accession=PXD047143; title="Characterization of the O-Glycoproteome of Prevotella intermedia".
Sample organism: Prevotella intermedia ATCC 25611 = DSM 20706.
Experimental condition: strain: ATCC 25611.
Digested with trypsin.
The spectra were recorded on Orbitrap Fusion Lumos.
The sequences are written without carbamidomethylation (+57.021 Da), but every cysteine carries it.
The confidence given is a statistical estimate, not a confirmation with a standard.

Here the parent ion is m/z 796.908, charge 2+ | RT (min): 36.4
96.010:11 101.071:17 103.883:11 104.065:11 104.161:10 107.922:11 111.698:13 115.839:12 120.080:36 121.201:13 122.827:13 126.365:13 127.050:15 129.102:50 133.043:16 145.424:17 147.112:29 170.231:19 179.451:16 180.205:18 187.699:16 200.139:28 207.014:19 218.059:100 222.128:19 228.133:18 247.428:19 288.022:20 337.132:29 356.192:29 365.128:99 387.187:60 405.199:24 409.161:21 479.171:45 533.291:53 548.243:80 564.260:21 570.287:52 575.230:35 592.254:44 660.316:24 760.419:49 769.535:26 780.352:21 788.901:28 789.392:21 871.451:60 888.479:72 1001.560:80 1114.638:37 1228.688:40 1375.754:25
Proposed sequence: CGFNLIQNIKEEK - 0.99
Modifications: only the fixed ones
Formula: C69H113N19O22S
Share of listed intensity explained: 66%
Bonds covered: 9 of 12
From protein: Lysine--tRNA ligase (lysS, A0A2D3L5L2)
Position in protein: 529-541
Protein's organism: Prevotella intermedia
Stretches of unproven order: C1-G2, N8-I9
Explained peaks: imm. Q at 101.071; imm. F at 120.080; y1-H2O at 129.102; a1 at 133.043; y1 at 147.112; int NL-CO at 200.139; b2 at 218.059; int NL at 228.133; a3 at 337.132; int IQN at 356.192; b3 at 365.128; y3-H2O at 387.187; y3 at 405.199; b4 at 479.171; y4 at 533.291; a5 at 564.260; b5-NH3 at 575.230; b5 at 592.254; y6 at 760.419; y7-NH3 at 871.451; y7 at 888.479; y8 at 1001.560; y9 at 1114.638; y10 at 1228.688; y11 at 1375.754